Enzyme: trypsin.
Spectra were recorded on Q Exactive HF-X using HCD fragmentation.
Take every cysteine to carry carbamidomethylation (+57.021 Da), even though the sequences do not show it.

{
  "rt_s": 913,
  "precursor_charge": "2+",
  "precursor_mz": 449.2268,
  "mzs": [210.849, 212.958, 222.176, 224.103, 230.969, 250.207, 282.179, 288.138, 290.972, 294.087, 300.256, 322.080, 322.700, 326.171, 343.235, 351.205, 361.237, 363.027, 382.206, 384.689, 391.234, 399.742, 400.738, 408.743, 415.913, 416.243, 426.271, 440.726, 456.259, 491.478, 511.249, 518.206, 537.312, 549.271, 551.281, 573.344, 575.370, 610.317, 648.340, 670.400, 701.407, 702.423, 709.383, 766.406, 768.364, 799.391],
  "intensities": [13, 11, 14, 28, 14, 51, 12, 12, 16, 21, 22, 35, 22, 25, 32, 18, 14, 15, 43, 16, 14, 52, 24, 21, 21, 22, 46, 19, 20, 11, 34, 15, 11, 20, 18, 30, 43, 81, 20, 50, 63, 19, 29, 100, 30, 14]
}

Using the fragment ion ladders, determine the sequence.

With a charge of 2+, the precursor at m/z 449.2268 amounts to 896.439 Da as a neutral molecule.

y ions in order from the C-terminus, measured from water plus a proton (19.018):
y ion 222.176: +203.158 = a gap of unknown composition
y ion 382.206: +160.030 = C(+57.02)
y ion 511.249: +129.043 = E
y ion 610.317: +99.068 = V
y ion 709.383: +99.066 = V
y ion 766.406: +57.023 = G
Step from the final y ion to the whole peptide (MH+): 131.04 = M

Partial sequence: MGVVEC[203.158].

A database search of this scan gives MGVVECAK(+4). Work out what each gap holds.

The gap of 203.158 is AK(+4), calculated 203.157.
Total: 896.440 Da calculated, 896.439 Da from the precursor.

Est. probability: 0.99
What each peak is: 222.176 y2, 288.138 b3, 382.206 y3, 511.249 y4, 610.317 y5, 709.383 y6, 766.406 y7